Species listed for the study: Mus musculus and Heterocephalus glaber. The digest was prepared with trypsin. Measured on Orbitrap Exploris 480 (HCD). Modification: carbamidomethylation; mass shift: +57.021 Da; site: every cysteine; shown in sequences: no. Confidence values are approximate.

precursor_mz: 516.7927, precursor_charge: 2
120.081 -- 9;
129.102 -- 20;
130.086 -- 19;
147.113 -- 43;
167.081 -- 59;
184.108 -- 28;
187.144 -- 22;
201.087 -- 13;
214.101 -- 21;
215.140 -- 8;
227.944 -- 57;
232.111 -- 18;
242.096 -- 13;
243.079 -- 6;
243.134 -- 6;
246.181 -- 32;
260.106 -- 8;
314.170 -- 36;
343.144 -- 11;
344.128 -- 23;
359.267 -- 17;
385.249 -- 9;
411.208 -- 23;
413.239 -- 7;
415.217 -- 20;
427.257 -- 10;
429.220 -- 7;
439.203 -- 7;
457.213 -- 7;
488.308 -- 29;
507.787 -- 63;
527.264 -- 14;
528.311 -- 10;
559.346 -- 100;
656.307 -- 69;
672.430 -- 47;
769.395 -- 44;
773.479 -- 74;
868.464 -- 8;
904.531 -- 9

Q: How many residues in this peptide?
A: 9 amino acid residues.

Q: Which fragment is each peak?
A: 147.113 [y1 +K], 246.181 [y2 +V], 359.267 [y3 +L], 488.308 [y4 +E], 559.346 [y5 +A], 672.430 [y6 +L], 773.479 [y7 +T], 260.106 [b2 +QM], 129.102 [y1-H2O], 130.086 [y1-NH3], 242.096 [b2-H2O], 243.079 [b2-NH3], 343.144 [b3-H2O], 344.128 [b3-NH3], 457.213 [b4-NH3], 527.264 [b5-H2O], 656.307 [b6-H2O], 769.395 [b7-H2O], 868.464 [b8-H2O], 232.111 [a2], 507.787 [parent-H2O^2], 187.144 [internal TL-CO], 201.087 [internal AE], 215.140 [internal TL], 243.134 [internal EL], 314.170 [internal LAE], 413.239 [internal AELV], 415.217 [internal TLAE], 427.257 [internal LAEL]

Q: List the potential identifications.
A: QMTLAELVK (high)

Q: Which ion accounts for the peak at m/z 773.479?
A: What appears at m/z 773.479 is y7, namely the last 7 residues (TLAELVK), charge 1+.